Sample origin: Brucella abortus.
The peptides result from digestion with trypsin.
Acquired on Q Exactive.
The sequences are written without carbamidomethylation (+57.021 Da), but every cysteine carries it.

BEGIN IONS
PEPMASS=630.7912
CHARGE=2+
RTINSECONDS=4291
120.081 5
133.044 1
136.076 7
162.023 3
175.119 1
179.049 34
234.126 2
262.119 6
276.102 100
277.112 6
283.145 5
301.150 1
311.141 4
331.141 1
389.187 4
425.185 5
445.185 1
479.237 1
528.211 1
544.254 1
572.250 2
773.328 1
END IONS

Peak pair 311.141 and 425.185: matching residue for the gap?
That is a gap of 114.044, so it matches asparagine (N) (residue mass 114.043).

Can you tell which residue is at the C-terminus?
Cysteine, C.

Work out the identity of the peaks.
179.049 y1, 276.102 y2, 389.187 y3, 311.141 b2, 425.185 b3, 572.250 b4, 773.328 b6, 283.145 a2, 544.254 a4, 234.126 internal-FN-CO, 262.119 internal-FN, 301.150 internal-NSV, 120.081 Imm-F, 133.044 Imm-C(cam), 136.076 Imm-Y

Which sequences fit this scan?
YFNFNSVLPC (confidence 0.99)

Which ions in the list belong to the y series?
y1, y2 and y3.

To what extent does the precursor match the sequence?
+2.7 ppm, based on a calculated m/z of 630.7895.